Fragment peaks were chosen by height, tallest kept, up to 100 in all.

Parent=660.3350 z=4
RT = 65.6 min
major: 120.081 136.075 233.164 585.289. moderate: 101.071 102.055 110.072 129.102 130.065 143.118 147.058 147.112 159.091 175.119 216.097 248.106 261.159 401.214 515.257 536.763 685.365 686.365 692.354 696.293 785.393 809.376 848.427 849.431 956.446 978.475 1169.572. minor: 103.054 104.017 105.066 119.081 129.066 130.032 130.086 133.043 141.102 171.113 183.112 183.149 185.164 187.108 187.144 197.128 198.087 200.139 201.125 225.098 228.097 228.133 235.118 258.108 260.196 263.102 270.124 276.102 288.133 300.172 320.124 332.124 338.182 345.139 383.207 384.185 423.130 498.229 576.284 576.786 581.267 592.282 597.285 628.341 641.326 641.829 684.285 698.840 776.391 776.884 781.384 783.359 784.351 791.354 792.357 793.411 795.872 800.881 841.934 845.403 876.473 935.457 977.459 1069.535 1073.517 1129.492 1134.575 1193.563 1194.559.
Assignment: SHLNEDIFLWTLPHC(cam)QQTGTLK
Confidence: 99%
Mods: carbamidomethylation on C15
Monoisotopic mass: 2637.3010 Da
Precursor error: +3.8 ppm
Intensity explained: 53%
Protein: Testis-expressed protein 26 (TEX26, Q8N6G2)
Position in protein: 100-121
Peak assignments:
101.071 → immonium Q
102.055 → immonium E
110.072 → immonium H
120.081 → immonium F
129.102 → y1-H2O
130.086 → y1-NH3
133.043 → immonium C(cam)
147.112 → y1
159.091 → immonium W
200.139 → internal LN-CO
201.125 → y4-NH3²⁺
225.098 → b2
228.133 → internal LN
233.164 → internal IF-CO
235.118 → internal PH
260.196 → y2
261.159 → internal IF
270.124 → internal WT-H2O
288.133 → internal WT
300.172 → internal LW
338.182 → b3
536.763 → y9²⁺
576.284 → y10-H2O²⁺
576.786 → y10-H2O²⁺ iso1
581.267 → b5
585.289 → y10²⁺
641.829 → y11²⁺
692.354 → y12²⁺
696.293 → b6
776.391 → y13-H2O²⁺
776.884 → y13-NH3²⁺
781.384 → a7
785.393 → y13²⁺
792.357 → b7-NH3
809.376 → b7
841.934 → y14²⁺
935.457 → y8
956.446 → b8
1069.535 → b9
1169.572 → y10

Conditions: Biological source: Homo sapiens. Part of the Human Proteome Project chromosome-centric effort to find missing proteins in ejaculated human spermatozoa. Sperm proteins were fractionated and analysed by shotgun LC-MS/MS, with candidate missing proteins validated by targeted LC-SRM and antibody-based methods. Experimental condition: material: ejaculated spermatozoa. Peptides were generated by digestion with trypsin. The peptide ions were fragmented by HCD.